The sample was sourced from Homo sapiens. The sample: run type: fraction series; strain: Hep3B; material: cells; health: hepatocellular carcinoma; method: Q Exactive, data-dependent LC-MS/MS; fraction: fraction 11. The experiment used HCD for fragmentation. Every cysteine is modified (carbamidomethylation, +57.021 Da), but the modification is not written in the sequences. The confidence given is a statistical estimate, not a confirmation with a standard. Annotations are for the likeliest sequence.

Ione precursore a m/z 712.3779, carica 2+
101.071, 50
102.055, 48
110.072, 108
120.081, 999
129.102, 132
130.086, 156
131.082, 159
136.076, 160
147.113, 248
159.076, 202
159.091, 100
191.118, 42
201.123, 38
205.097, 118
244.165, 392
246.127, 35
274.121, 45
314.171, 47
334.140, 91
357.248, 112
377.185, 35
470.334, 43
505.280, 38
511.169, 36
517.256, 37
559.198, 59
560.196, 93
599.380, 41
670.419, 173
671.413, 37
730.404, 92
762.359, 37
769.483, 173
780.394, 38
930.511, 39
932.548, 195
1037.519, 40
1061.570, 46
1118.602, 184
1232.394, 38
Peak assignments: 147.113 [y1 +K] | 244.165 [y2 +P] | 357.248 [y3 +L] | 470.334 [y4 +I] | 599.380 [y5 +E] | 670.419 [y6 +A] | 769.483 [y7 +V] | 932.548 [y8 +Y] | 1061.570 [y9 +E] | 1118.602 [y10 +G] | 159.076 [b2 +SA] | 129.102 [y1-H2O] | 130.086 [y1-NH3] | 131.082 [a2] | 205.097 [internal-FG] | 314.171 [internal-AEI] | 334.140 [internal-FGE] | 102.055 [imm. E] | 120.081 [imm. F] | 136.076 [imm. Y]
Call: SAFGEYVAEILPK [almost certain]
Modified residues: none | Chemical formula: C67H102N14O20 | Theoretical neutral mass: 1422.7395 Da | Share of listed intensity explained: 78% | Cleavages seen: 11 of 12 | Protein match: NADH dehydrogenase [ubiquinone] iron-sulfur protein 3, mitochondrial (NDUFS3, O75489) | Location: 59-71 | Measured neutral mass: 1422.741 Da | Order not shown by the fragments: S1-A2